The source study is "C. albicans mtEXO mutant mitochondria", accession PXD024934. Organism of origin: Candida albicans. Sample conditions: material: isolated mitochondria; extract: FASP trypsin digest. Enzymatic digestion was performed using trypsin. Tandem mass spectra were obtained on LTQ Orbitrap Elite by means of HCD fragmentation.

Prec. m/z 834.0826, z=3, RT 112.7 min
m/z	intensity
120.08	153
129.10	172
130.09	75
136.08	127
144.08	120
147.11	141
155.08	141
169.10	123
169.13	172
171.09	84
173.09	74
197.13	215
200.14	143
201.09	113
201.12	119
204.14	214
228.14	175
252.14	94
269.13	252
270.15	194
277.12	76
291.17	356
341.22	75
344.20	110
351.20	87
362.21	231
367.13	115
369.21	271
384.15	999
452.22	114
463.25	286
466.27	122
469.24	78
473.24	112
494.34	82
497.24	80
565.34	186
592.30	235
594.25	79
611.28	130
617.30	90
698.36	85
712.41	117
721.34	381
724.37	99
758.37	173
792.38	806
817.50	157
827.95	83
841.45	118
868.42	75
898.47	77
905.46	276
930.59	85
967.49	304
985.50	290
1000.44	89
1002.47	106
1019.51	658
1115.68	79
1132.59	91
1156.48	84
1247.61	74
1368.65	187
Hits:
1. VPATPVFEGSPGNDINLAEETASGK - 99%
PTMs: none
Elemental formula: C108H170N28O40
Theoretical neutral mass: 2499.2129 Da
Precursor mass error: +5.2 ppm
Matched intensity: 84%
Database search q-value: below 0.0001
Order not shown by the fragments: V1-P2, A3-T4, P11-N13
Ion assignments:
147.11: y1
204.14: y2
291.17: y3
362.21: y4
463.25: y5
592.30: y6
721.34: y7
792.38: y8
905.46: y9
1019.51: y10
1132.59: y11
1247.61: y12
758.37: y15++
197.13: b2
369.21: b4
466.27: b5
565.34: b6
712.41: b7
841.45: b8
898.47: b9
985.50: b10
1368.65: b14
129.10: y1-H2O
130.09: y1-NH3
344.20: y4-H2O
173.09: y4-NH3++
351.20: b4-H2O
967.49: b10-H2O
169.13: a2
341.22: a4
155.08: internal PG
169.10: internal PA
200.14: internal IN-CO
201.09: internal AE
228.14: internal IN
252.14: internal PAT-H2O
269.13: internal PGN
270.15: internal PAT
277.12: internal FE
384.15: internal PGND
473.24: internal PVFE
497.24: internal PGNDI
611.28: internal PGNDIN
617.30: internal PVFEGS
120.08: Imm-F